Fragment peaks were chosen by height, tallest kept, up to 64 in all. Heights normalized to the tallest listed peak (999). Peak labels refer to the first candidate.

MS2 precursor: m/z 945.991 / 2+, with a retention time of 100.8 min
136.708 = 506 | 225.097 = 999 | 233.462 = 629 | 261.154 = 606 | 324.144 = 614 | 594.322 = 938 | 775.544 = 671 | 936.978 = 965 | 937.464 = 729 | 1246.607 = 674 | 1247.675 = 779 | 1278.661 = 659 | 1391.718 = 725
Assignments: 261.154 y3 +GGK | 594.322 y6 +GLY | 1278.661 y12 | 225.097 b2 +HS | 936.978 prec-H2O++ | 937.464 prec-NH3++
Candidate peptides:
1. HSFQLNQTVLEGLYGGK, 90%
Formula: C85H131N23O26 | Monoisotopic mass: 1889.9636 Da | Matched intensity: 52% | Cleavages seen: 4 of 16 | Organism: Bacillus atrophaeus | Measured neutral mass: 1889.967 Da

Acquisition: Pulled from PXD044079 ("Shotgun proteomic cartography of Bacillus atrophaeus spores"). Sample from Bacillus atrophaeus ATCC 9372. The digestion used trypsin. Instrument | Q Exactive HF.